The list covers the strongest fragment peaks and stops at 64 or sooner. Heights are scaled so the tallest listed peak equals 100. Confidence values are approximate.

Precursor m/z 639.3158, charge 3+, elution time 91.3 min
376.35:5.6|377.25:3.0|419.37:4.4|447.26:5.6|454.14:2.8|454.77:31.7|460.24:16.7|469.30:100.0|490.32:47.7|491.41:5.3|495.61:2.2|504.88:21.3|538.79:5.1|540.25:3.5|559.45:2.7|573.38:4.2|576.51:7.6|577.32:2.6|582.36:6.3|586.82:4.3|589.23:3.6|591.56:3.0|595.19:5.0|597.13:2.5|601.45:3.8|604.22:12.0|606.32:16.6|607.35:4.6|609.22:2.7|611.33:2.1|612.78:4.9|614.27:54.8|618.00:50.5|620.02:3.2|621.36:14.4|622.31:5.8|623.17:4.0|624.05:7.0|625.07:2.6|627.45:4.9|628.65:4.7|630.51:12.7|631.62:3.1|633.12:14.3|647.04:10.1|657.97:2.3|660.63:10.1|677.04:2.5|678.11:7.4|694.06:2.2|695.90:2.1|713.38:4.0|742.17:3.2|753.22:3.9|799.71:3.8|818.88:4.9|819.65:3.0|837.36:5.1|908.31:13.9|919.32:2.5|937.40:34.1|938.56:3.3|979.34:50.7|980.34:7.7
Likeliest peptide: (tmt)-EDDTFAAPSFDDK(tmt)
Confidence: firm
Chemical formula: C79[13C]8H128N16[15N]2O30
Calculated monoisotopic mass: 1914.9253 Da
Share of listed intensity explained: 59%
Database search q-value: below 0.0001
Organism: Mus musculus
Neutral mass: 1914.926 Da
Order not fixed by the main ion series: E1-T4, P8-F10, D11-K13
Identified fragments: 469.30: y6 2+, 614.27: y9 2+, 979.34: b7, 490.32: b7 2+, 937.40: y6, 454.77: b6 2+, 504.88: y7 2+, 460.24: y6-H2O 2+, 606.32: y3, 908.31: b6, 980.34: b7 13C, 837.36: b5, 607.35: y3 13C, 540.25: y8 2+, 938.56: y6 13C

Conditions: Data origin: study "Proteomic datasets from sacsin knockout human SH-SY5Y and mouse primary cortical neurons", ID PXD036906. Taxon: Mus musculus. Proteolysis was carried out with trypsin. Frag. method: CID. Low-resolution MS/MS; allow 0.5 m/z on fragment masses.